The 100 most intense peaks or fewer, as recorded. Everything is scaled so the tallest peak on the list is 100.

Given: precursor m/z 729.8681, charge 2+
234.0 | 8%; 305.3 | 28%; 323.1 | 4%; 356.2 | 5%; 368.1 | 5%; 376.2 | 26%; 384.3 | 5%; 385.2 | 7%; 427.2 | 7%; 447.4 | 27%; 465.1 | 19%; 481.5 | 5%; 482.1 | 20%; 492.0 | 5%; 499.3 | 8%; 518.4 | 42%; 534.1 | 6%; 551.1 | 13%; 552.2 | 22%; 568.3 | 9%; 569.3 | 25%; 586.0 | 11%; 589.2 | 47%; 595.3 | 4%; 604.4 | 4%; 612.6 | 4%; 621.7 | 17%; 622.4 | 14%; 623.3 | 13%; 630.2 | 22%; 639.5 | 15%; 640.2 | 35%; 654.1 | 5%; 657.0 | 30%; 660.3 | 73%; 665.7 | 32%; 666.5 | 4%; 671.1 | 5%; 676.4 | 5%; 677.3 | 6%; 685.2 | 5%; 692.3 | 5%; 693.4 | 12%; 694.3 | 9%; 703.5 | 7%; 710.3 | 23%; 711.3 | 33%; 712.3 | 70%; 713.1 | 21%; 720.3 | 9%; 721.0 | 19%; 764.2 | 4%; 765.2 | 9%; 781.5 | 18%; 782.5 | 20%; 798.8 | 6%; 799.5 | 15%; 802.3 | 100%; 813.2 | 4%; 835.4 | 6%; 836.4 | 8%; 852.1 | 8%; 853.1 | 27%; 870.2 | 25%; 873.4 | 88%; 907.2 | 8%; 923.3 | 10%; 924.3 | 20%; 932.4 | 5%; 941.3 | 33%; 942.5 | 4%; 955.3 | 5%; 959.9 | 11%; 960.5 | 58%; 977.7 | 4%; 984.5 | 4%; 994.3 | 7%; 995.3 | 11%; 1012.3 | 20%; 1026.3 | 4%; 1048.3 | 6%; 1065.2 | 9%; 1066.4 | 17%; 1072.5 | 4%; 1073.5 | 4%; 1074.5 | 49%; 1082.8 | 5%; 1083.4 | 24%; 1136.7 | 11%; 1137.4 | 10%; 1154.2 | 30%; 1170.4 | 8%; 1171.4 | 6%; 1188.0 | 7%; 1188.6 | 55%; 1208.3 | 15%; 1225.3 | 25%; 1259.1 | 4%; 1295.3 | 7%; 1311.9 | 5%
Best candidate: GAAANNSAAAAAAAAASK (prob. 99%)
Modified residues: none
Theoretical neutral mass: 1457.7223 Da
Precursor mass error: -0.4 ppm
Intensity explained: 62%
Protein's organism: Oryza sativa
Neutral mass: 1457.722 Da
Peaks accounted for:
y2: 234.0
y3: 305.3
b5-NH3: 368.1
y4: 376.2
b5: 385.2
y5: 447.4
b6-NH3: 482.1
b6: 499.3
y6: 518.4
b7-H2O: 568.3
b7-NH3: 569.3
b7 or y14-H2O++: 586.0
y7: 589.2
y15++: 630.2
b8-NH3: 640.2
b8 or y16-H2O++: 657.0
y8: 660.3
y16++: 665.7
b9-H2O: 710.3
precursor-H2O++: 721.0
y10: 802.3
b11: 870.2
y11: 873.4
b12-H2O: 923.3
b12-NH3: 924.3
b12: 941.3
y12: 960.5
b13-H2O: 994.3
b13-NH3: 995.3
b13: 1012.3
b14-NH3: 1066.4
y13: 1074.5
b14: 1083.4
b15-NH3: 1137.4
y14: 1188.6
b16: 1225.3

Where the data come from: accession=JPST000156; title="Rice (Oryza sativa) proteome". The sample comes from Oryza sativa. Sample conditions: material: undifferentiated cultured cells; extract: tryptic digest; fraction: SCX fraction 1. The digesting enzyme was trypsin. Data acquired on LTQ Orbitrap. Fragment masses are of low resolution, good to about 0.5 m/z.